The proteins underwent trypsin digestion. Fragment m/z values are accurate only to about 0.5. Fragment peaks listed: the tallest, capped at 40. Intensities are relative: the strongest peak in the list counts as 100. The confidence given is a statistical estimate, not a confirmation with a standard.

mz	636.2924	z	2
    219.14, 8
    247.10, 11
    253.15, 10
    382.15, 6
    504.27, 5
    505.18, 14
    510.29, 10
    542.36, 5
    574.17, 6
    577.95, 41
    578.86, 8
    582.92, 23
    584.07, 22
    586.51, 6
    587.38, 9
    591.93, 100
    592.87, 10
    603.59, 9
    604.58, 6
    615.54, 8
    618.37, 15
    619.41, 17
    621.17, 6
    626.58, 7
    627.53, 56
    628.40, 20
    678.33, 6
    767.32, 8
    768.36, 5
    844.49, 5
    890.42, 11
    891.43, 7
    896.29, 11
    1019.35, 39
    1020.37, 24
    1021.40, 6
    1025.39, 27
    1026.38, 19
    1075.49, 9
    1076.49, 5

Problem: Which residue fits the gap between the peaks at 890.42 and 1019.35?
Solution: Between the peaks lies a gap of 128.93, matching glutamate (E), for which the residue mass is 129.04.

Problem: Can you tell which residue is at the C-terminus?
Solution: Alanine (A).

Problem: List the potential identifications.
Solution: VFEEKEQEYA
ID confidence: very strong

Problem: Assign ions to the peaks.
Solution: 219.14 [a2] | 247.10 [b2] | 253.15 [y2] | 382.15 [y3] | 504.27 [y8-H2O^2] | 505.18 [b4] | 510.29 [y4 or b8^2] | 577.95 [y9-H2O^2] | 591.93 [b9^2] | 621.17 [y5-H2O] | 627.53 [precursor-H2O^2] | 767.32 [y6] | 768.36 [y6 13C] | 890.42 [b7] | 891.43 [b7 13C] | 896.29 [y7] | 1019.35 [b8] | 1020.37 [b8 13C] | 1025.39 [y8] | 1026.38 [y8 13C]

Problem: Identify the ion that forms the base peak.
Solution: The signal at m/z 591.93 is annotated b9^2: the first 9 residues (VFEEKEQEY), charge 2+.